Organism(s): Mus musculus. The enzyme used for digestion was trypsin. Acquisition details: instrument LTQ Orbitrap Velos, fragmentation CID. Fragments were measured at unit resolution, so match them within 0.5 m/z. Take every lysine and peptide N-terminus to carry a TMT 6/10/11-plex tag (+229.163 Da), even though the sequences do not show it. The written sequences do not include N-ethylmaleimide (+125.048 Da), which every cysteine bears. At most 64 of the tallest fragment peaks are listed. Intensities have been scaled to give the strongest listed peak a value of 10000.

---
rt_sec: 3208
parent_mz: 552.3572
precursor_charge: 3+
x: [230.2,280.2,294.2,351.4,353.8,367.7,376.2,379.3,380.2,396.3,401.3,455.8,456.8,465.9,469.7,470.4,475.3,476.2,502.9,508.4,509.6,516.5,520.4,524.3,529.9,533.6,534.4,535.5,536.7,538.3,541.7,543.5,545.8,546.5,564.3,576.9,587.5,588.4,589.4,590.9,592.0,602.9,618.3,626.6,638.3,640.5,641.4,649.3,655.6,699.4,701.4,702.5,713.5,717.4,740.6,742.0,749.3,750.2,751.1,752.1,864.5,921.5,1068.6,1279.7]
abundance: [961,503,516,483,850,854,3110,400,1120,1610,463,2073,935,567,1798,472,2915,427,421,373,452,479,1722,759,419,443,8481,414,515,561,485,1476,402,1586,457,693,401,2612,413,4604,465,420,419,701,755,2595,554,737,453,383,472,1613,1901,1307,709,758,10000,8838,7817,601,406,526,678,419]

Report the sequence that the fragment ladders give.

Neutral mass 1654.050 Da (precursor m/z 552.3572, 3+).

Beginning at water plus a proton (19.018), read the y ions from the C-terminus:
y1 376.2: +357.2 = K(+229.16)
y2 475.3: +99.1 = V
y3 588.4: +113.1 = L/I
y4 717.4: +129.0 = E
y5 864.5: +147.1 = F
y6 921.5: +57.0 = G
y7 1068.6: +147.1 = F
From the last y ion to the whole peptide (MH+): 586.5 = K(+229.16) with the terminal +229.16

b series (read from the N-terminus; start 1.007, a proton):
b1 587.5: +586.5 = K(+229.16) with the terminal +229.16
b? 1279.7: +692.2 = unidentified residues
Final b -> MH+ less water: 357.3 = K(+229.16)

KFGFELVK is the matched peptide, and its calculated mass is 1654.043 Da. The ladders do not distinguish L from I.

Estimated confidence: 0.99
Peak identities: {"294.2": "b1^2", "367.7": "b2^2", "376.2": "y1", "396.3": "b3^2", "469.7": "b4^2", "475.3": "y2", "476.2": "y2 iso1", "534.4": "b5^2", "546.5": "precursor-H2O^3", "587.5": "b1", "588.4": "y3", "589.4": "y3 iso1", "590.9": "b6^2", "640.5": "b7^2", "699.4": "y4-H2O", "717.4": "y4", "864.5": "y5", "921.5": "y6", "1068.6": "y7", "1279.7": "b7"}